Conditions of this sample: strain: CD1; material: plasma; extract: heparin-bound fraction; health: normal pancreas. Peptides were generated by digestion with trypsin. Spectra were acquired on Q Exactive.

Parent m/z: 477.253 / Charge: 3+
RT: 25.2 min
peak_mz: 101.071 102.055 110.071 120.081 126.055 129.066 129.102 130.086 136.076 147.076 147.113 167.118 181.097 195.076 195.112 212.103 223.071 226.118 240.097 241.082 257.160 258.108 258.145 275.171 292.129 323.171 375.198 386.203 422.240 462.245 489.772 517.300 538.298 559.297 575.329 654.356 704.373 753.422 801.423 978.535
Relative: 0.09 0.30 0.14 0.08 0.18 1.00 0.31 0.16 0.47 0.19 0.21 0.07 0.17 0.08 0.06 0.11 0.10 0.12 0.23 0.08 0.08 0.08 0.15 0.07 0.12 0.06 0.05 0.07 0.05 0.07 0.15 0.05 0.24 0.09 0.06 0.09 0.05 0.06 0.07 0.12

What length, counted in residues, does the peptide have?
Residues: 12.

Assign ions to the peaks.
imm Q 101.071 | a1 102.055 | imm H 110.071 | y1-18 129.102 | y1-17 130.086 | y1 147.113 | b2-18 240.097 | b2-17 241.082 | y2-18 257.160 | b2 258.108 | y2-17 258.145 | y2 275.171 | int(QPP) 323.171 | y3-18 386.203 | int(PPQV) 422.240 | int(PQVH) 462.245 | y8^2 489.772 | y4 517.300 | y9^2 538.298 | int(PPQVH) 559.297 | int(PQVHI) 575.329 | y5 654.356 | int(PQVHIE) 704.373 | y6 753.422 | y8 978.535

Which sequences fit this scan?
EQPPPQVHIEQK (99%)

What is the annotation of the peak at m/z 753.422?
The ion y6 gives the peak at m/z 753.422; it corresponds to the last 6 residues (VHIEQK), charge 1+.

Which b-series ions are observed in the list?
b2.

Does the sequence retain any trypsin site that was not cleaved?
No, none.

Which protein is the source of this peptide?
Extracellular matrix protein 1 (Ecm1, Q61508), residues 121 to 132 (shared; other genes: 2).